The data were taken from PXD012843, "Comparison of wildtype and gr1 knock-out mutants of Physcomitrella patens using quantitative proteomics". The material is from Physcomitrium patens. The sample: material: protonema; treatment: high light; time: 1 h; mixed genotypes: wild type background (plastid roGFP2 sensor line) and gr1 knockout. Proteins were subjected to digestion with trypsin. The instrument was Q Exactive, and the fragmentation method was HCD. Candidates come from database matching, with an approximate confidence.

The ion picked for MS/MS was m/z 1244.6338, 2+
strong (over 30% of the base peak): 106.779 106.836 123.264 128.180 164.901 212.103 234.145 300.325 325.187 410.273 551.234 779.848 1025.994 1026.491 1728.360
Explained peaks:
ion	m/z
b3	325.187
y10	1026.491
y5	551.234
int(PN)	212.103
y20^2	1025.994
y2	234.145
Proposed peptides:
#1 LPNLPGTSIDNVQLGAYAISDDSK, 60%
#2 something unlisted, 40%
Neutral mass: 2487.253 Da